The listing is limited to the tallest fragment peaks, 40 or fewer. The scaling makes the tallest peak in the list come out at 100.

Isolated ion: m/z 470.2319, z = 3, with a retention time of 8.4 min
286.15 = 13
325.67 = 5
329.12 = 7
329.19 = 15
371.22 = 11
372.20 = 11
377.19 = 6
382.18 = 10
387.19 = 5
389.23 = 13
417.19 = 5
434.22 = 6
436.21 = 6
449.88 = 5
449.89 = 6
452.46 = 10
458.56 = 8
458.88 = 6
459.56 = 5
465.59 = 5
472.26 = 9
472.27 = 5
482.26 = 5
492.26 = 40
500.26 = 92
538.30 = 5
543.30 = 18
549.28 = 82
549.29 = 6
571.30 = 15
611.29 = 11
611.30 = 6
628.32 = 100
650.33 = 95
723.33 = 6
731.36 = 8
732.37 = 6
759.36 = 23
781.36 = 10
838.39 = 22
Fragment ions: 329.19 y_3 +GRP | 492.26 y_4 +Y | 549.28 y_5 +G | 650.33 y_6 +T | 325.67 y_6++ | 781.36 y_7 +M | 838.39 y_8 +G | 372.20 b_4 | 500.26 b_5 +Q | 571.30 b_6 +A | 286.15 b_6++ | 628.32 b_7 +G | 759.36 b_8 +M | 382.18 y_7-H2O++ | 611.29 b_7-NH3 | 472.26 a_5 | 543.30 a_6 | 731.36 a_8 | 377.19 int YGR | 434.22 int GYGR
Proposed sequence: RGASQAGMTGYGRP
Confidence in the match: 0.99
Also possible: none found
Chemical formula: C57H93N21O19S; Explained intensity: 82%; Cleavages seen: 8 of 13; Protein: Transgelin (Tagln, P37804)

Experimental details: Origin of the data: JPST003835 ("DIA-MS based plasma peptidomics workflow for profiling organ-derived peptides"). Organism(s): Mus musculus. The sample: material: pancreas; extract: endogenous peptide extract. Note that the peptides were measured with no protease digestion. Data were collected on timsTOF HT.